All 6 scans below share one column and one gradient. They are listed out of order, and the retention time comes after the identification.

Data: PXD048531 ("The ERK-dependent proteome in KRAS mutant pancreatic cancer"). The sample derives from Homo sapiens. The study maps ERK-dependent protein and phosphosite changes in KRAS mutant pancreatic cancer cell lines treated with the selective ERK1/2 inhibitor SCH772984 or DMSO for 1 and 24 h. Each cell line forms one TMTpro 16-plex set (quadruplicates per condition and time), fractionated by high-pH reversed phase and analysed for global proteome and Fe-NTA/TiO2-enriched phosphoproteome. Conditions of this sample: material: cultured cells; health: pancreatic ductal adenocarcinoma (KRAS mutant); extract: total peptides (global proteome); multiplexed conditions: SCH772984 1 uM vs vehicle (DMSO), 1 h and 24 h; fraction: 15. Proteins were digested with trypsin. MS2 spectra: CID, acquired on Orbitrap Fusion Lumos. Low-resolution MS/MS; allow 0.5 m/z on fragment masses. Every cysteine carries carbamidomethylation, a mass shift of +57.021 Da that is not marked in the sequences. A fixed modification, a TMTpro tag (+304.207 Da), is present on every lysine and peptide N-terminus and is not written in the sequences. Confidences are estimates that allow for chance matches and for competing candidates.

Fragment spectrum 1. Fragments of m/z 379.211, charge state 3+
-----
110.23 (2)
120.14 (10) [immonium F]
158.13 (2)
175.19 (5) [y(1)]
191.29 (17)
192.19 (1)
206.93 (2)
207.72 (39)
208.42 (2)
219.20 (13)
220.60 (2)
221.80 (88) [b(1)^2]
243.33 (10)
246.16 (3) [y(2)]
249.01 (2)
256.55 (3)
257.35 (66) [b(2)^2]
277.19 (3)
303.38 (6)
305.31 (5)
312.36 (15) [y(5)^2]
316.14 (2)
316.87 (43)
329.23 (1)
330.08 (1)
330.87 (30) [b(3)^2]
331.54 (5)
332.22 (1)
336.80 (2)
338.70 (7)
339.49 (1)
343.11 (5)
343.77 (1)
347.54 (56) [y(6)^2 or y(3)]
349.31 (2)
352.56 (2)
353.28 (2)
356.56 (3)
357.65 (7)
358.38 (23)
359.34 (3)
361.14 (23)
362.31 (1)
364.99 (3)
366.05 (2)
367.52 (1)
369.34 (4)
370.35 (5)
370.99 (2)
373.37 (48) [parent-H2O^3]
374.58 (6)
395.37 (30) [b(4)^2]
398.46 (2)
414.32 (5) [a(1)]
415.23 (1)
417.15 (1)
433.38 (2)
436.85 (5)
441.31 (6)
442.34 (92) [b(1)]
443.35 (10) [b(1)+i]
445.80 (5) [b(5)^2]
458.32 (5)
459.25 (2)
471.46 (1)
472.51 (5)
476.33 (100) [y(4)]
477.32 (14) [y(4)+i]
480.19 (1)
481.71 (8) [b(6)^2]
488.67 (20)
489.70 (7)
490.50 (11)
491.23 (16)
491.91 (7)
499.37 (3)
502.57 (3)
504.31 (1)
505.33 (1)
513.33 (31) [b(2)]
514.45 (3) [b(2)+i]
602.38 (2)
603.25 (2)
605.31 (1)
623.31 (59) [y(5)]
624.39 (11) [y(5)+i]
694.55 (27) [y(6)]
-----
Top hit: HAFETAR - near certain, 99%
RT (min): 12.9

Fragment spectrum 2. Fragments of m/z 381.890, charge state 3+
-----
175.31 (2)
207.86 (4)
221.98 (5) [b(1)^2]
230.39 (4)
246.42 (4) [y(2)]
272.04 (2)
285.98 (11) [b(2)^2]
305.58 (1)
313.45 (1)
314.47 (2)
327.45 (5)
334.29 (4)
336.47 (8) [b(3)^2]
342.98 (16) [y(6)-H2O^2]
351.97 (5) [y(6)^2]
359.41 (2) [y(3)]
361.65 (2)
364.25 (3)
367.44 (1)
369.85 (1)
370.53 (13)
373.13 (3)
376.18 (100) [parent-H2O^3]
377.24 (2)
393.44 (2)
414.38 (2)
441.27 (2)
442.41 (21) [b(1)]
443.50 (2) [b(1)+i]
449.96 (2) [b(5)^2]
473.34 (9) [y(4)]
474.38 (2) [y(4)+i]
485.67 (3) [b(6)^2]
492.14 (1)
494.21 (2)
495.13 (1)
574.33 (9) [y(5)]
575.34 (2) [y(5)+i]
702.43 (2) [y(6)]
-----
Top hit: HQTNLAR - very likely, 95%
RT (min): 7.0

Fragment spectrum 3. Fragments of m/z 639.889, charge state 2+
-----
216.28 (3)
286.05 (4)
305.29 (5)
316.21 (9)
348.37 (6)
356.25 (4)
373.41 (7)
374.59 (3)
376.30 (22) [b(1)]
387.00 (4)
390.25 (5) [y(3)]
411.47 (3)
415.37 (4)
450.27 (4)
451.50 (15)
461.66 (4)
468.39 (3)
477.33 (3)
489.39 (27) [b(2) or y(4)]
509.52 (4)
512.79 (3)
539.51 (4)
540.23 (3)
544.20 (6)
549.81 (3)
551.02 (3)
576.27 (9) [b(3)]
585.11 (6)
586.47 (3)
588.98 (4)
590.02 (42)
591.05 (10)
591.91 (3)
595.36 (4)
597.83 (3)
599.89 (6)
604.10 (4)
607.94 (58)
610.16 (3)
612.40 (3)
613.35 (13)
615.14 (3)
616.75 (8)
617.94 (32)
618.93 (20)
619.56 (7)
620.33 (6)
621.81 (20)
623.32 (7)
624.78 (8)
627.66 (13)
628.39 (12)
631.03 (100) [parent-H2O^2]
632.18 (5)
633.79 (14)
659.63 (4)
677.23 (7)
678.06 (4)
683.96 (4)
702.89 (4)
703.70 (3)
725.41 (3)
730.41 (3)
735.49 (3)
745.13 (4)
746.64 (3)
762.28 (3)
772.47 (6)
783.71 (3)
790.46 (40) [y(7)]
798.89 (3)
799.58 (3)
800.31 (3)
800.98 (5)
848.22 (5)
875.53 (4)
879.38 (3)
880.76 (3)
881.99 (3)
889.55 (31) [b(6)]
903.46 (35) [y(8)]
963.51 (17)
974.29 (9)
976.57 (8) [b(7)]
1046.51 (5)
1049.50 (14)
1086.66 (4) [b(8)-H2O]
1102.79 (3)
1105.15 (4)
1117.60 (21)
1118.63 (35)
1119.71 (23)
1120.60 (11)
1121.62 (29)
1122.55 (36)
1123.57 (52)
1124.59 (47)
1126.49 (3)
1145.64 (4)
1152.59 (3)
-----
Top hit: ALSTIVSQR - near certain, 99%
RT (min): 52.5

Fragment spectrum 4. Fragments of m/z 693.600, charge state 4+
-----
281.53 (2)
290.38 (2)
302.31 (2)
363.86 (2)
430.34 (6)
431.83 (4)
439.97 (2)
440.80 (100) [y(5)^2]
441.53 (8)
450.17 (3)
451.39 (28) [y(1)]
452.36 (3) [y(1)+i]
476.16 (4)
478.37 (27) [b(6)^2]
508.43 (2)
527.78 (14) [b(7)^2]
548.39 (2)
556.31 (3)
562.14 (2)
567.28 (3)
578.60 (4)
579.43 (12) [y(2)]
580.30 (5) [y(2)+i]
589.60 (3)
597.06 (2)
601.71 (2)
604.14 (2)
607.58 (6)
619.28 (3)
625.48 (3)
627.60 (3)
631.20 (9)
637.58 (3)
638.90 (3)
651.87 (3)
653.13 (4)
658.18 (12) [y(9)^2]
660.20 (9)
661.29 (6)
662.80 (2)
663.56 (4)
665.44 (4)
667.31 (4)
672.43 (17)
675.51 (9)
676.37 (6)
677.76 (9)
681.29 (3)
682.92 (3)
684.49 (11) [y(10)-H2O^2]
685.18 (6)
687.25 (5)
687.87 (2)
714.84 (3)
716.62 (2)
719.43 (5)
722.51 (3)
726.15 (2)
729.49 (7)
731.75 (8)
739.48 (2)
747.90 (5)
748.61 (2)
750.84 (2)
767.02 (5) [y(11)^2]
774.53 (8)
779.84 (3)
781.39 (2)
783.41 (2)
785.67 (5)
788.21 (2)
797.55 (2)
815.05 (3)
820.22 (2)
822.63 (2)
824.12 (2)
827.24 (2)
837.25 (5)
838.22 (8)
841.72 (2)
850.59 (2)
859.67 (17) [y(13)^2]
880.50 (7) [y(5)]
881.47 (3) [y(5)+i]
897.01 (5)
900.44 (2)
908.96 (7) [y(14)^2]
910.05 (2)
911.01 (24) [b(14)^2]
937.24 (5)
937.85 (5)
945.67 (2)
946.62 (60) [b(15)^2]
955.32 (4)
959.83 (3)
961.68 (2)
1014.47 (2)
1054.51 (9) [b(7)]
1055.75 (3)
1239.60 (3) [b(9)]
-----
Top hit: YAACNAVGQM[+15.9949]ATDFAPGFQK - near certain, 99%
RT (min): 86.5

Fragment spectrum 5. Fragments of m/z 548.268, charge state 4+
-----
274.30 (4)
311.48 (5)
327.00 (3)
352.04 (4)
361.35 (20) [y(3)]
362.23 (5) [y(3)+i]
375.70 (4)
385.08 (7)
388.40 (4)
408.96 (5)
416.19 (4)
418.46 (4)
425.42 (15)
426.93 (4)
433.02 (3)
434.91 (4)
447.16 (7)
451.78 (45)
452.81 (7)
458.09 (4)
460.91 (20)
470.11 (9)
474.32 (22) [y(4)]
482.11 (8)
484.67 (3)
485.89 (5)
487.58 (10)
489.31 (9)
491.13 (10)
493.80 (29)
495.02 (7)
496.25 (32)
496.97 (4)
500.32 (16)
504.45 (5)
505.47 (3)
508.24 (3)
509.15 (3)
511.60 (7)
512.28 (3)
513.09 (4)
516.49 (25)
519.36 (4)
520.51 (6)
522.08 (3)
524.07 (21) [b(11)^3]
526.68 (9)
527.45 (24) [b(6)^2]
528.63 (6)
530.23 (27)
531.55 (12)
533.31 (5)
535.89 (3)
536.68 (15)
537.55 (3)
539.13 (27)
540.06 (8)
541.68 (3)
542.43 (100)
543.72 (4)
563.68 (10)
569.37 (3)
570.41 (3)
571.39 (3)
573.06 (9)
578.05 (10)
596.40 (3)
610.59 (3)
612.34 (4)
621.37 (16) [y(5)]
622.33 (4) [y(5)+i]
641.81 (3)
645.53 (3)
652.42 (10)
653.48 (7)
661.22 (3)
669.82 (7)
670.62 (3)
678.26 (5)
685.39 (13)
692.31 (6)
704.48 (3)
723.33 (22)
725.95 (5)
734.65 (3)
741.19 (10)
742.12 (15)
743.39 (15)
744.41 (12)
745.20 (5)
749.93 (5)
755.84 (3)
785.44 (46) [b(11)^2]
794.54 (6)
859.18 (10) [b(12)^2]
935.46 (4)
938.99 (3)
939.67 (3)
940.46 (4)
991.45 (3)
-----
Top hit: HVCTHNVADCAFLEGR - near certain, 99%
RT (min): 43.8

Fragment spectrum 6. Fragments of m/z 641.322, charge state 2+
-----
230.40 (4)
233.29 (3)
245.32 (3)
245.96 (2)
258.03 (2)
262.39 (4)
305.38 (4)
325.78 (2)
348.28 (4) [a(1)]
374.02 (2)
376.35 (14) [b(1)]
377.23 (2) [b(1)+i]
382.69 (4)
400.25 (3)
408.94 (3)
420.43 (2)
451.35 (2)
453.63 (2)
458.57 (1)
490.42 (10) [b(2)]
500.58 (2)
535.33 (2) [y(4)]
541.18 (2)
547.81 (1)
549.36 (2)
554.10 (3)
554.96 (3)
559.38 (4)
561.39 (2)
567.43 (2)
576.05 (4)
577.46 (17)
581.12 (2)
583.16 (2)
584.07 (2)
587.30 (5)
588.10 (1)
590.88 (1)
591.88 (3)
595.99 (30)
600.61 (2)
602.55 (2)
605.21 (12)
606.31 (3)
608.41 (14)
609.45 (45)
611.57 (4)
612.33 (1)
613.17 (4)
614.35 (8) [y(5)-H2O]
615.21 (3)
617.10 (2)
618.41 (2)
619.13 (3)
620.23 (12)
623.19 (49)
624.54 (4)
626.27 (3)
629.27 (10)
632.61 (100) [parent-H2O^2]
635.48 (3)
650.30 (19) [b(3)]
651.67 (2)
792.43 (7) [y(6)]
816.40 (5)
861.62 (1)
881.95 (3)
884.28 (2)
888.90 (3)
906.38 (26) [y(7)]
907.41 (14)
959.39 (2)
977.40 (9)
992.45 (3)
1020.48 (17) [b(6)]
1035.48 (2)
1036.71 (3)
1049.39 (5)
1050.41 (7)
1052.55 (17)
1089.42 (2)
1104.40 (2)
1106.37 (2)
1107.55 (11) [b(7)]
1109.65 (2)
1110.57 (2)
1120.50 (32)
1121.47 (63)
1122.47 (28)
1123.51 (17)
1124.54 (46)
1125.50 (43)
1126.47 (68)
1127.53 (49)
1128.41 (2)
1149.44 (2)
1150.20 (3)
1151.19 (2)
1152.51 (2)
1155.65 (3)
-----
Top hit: ANCPCISR - near certain, 99%
RT (min): 21.3